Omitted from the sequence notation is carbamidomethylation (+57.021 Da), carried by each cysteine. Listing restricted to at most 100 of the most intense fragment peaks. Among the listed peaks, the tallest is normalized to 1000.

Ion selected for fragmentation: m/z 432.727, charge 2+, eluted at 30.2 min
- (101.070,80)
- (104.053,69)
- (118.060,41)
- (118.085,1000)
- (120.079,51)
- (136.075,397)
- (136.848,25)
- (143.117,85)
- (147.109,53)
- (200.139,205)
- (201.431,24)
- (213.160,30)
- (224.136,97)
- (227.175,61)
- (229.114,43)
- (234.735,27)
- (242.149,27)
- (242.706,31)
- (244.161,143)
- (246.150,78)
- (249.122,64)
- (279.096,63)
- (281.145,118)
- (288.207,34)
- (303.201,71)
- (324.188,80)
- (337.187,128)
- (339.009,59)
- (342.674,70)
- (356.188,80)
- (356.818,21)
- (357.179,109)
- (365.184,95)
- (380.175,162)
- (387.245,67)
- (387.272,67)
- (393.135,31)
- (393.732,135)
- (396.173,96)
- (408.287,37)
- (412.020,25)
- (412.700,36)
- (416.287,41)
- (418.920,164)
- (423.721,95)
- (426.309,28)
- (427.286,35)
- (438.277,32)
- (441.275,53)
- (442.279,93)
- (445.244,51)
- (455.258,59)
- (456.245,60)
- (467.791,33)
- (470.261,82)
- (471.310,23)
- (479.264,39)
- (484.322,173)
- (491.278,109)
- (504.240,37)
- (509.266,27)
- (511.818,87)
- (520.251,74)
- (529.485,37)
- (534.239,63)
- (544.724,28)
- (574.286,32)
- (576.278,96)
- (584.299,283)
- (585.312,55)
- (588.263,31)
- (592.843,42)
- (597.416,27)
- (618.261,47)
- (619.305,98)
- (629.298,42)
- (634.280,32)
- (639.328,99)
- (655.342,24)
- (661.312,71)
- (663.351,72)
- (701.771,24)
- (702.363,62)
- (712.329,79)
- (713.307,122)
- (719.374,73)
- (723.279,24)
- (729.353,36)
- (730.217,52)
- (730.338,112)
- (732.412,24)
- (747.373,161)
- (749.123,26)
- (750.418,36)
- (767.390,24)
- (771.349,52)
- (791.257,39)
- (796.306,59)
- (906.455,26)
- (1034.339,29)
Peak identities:
y1+: 118.085
y2+: 281.145
y3+: 396.173
y4+: 509.266
y6+: 750.418
b3+: 356.188
b5+: 584.299
b6+: 747.373
y5-H2O+: 619.305
b6-H2O+: 729.353
b6-NH3+: 730.338
a2+: 200.139
prec-H2O++: 423.721
imm(Q): 101.070
imm(Y): 136.075
Proposed sequence: NLQLDYV
Confidence: 90%
Other possibilities: nothing close
Mods: none | Chemical formula: C39H61N9O13 | Bond coverage: 5 of 6 | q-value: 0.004 | Neutral mass: 863.439 Da | Specificity: one end was not made by the enzyme | Order not fixed by the main ion series: L2-Q3

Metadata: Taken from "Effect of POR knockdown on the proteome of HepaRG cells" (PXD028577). Species: Homo sapiens. Sample conditions: strain: HepaRG; material: differentiated HepaRG cells. The protease here was trypsin. What were the spectra measured on? 6550 iFunnel Q-TOF LC/MS.